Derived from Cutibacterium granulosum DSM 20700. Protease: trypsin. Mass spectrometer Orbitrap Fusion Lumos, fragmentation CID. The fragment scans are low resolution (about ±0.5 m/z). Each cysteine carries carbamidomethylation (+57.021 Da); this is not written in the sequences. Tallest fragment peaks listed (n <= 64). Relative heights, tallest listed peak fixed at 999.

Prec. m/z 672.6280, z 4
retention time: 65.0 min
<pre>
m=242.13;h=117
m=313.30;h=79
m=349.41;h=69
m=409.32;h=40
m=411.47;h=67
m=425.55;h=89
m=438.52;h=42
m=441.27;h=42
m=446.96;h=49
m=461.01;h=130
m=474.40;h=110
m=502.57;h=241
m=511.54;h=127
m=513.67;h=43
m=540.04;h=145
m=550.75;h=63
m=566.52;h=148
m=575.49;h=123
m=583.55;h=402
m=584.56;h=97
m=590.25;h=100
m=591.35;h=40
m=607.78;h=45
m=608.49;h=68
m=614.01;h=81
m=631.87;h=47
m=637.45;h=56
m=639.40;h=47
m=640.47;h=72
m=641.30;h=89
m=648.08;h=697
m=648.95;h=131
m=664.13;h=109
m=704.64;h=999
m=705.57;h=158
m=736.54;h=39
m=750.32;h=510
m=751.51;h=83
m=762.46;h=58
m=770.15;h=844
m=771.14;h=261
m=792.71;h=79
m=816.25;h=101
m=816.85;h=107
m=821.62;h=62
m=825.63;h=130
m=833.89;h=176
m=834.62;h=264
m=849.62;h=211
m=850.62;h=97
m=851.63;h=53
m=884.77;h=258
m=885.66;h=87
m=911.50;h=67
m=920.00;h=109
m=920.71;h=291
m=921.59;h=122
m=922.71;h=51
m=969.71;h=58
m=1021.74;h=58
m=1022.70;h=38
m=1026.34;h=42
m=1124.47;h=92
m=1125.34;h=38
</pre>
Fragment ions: y6^2+ = 349.41; y7 = 834.62; y8^2+ = 474.40; y9^2+ = 540.04; y10^2+ = 583.55; y11^2+ = 648.08; y12^2+ = 704.64; y13^2+ = 770.15; y14^2+ = 833.89; y15^2+ = 884.77; y15^3+ = 590.25; y16^2+ = 920.00; y16^3+ = 614.01; y17^2+ = 969.71; y18^2+ = 1026.34; y20^2+ = 1124.47; b2 = 242.13; b3 = 313.30; b4 = 441.27; b6 = 637.45; b8 = 849.62; b8^2+ = 425.55; b9 = 920.71; b9^2+ = 461.01; b10 = 1021.74; b10^2+ = 511.54; b11^2+ = 575.49; y5-18 = 608.49; a8 = 821.62; b8 isotope = 850.62; b9 isotope = 921.59; b10 isotope = 1022.70
Leading candidate: LQAKPVIVATQMLESMIHAPRPTR
P(correct): 0.99
Alternative assignments: none in contention
Modifications: none; Elemental formula: C118H203N35O32S2; Calculated mass: 2686.4775 Da; Error: +2.0 ppm; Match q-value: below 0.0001; Observed mass: 2686.483 Da; Order taken from the database: L1-Q2, P5-V6, A19-R24